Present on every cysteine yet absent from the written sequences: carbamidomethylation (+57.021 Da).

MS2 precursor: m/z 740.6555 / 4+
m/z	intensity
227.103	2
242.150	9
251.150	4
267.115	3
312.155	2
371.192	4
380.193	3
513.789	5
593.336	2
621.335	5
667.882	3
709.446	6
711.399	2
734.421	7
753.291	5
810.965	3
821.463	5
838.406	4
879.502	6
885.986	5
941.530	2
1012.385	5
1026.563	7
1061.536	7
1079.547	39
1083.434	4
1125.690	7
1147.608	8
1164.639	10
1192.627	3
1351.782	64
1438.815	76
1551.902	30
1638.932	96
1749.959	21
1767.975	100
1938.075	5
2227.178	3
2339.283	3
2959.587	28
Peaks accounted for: 1125.690 y9 | 1351.782 y11 +PE | 1438.815 y12 +S | 1551.902 y13 +L | 1638.932 y14 +S | 1767.975 y15 +E | 1938.075 y17 +GL | 1026.563 y18 2+ +N | 2339.283 y21 +LSS | 242.150 b2 +LQ | 371.192 b3 +E | 621.335 b5 +LH | 734.421 b6 +L | 1079.547 b10 | 1192.627 b11 +L | 667.882 y11-NH3 2+ | 711.399 y12-NH3 2+ | 810.965 y14-H2O 2+ | 1749.959 y15-H2O | 1061.536 b10-H2O | 593.336 a5 | 1164.639 a11 | 2959.587 precursor | 227.103 internal PE | 251.150 internal LH | 380.193 internal ELH
Suggested sequence: LQELHLSSNGLESLSPEFLRPVPQLR
Confidence in the match: confident, 99%
Chemical formula: C132H215N37O40
Theoretical neutral mass: 2958.5927 Da
Precursor mass error: +0.1 ppm
Bonds covered: 13 of 25
From protein: Leucine-rich alpha-2-glycoprotein (LRG1, P02750)
Taxon: Homo sapiens
Precursor neutral mass: 2958.593 Da
Order not shown by the fragments: L1-Q2, L4-H5, P16-E17, F18-R26

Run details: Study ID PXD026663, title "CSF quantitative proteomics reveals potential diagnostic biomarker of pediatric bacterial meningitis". The sample under study is from Homo sapiens. Sample details: material: cerebrospinal fluid. The sample was digested using trypsin. Source instrument: Q Exactive. Note that fragments of known charge are reported as if singly charged.